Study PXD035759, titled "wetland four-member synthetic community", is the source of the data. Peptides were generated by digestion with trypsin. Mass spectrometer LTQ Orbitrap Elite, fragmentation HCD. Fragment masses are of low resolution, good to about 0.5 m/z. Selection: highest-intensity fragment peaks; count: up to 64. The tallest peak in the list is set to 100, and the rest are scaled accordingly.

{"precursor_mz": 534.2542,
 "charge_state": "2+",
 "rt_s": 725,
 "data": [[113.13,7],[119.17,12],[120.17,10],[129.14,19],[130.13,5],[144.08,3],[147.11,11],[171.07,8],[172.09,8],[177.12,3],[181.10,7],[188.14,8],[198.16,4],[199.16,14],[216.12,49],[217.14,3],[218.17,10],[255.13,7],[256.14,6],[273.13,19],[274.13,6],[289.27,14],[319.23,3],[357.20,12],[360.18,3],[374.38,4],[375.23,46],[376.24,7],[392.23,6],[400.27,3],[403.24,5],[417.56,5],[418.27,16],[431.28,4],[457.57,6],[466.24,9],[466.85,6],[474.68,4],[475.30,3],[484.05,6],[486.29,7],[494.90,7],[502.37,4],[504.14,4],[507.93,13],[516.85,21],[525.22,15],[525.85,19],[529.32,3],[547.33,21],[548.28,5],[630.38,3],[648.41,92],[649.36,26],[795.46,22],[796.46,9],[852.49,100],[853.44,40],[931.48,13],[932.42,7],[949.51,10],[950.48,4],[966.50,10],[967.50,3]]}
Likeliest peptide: TNGFTEEAAK, probability 0.99
PTMs: none
Molecular formula: C45H70N12O18
Monoisotopic mass: 1066.4931 Da
Precursor mass error: +0.7 ppm
Bonds covered: 9 of 9
Source protein: Uncharacterized protein (Ccel_0254, B8I561)
Location: 49-58
Observed mass: 1066.494 Da
Fragment matches:
- imm. F, 120.17
- y1-H2O, 129.14
- y1, 147.11
- a2, 188.14
- b2-H2O, 198.16
- b2-NH3, 199.16
- b2, 216.12
- y2, 218.17
- b3-H2O, 255.13
- b3, 273.13
- y3, 289.27
- a4, 392.23
- y4-H2O, 400.27
- b4-NH3, 403.24
- y4, 418.27
- precursor-H2O++, 525.22
- y5-H2O, 529.32
- y5, 547.33
- y5 M+1, 548.28
- y6-H2O, 630.38
- y6, 648.41
- y6 M+1, 649.36
- y7, 795.46
- y7 M+1, 796.46
- y8, 852.49
- y8 M+1, 853.44
- y9-NH3, 949.51
- y9-NH3 M+1, 950.48
- y9, 966.50
- y9 M+1, 967.50